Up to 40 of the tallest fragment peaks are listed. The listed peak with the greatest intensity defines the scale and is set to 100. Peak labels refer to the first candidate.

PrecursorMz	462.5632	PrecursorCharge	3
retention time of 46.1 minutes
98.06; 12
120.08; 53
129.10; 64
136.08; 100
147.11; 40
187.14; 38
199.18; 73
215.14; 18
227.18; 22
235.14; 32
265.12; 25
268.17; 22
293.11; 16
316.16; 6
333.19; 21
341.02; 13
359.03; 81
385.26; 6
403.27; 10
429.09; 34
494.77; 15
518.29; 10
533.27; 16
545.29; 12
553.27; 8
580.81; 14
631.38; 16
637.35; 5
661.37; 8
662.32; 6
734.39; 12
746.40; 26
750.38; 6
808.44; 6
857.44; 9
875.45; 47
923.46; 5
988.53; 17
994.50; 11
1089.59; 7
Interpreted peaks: 147.11 -> y1, 333.19 -> y2, 533.27 -> y4, 661.37 -> y5, 808.44 -> y6, 923.46 -> y7, 994.50 -> y8, 129.10 -> y1-18, 316.16 -> y2-17, 553.27 -> y9-18(2+), 235.14 -> a2, 120.08 -> imm(F), 136.08 -> imm(Y)
What it could be: {"VYEADFKAEWK": 0.99}
Monoisotopic mass: 1384.6663 Da | Protein match: Transcription factor A, mitochondrial (Tfam, P40630) | Position in protein: 97-107 | Taxon: Mus musculus | Precursor neutral mass: 1384.668 Da | Order not fixed by the main ion series: V1-E3, A8-E9
Likely also present: ILATIEDLDQKK, charge 3, m/z 462.93; its peaks: 227.18 -> b2, 403.27 -> y3, 518.29 -> y4, 631.38 -> y5, 746.40 -> y6, 875.45 -> y7, 988.53 -> y8

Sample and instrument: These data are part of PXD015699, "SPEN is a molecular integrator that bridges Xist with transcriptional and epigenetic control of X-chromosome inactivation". The sample is from Mus musculus. Sample details: material: nuclear extract; extract: GFP-trap immunoprecipitate. The peptides result from digestion with trypsin. Fragmentation by HCD; spectra measured on Q Exactive HF-X.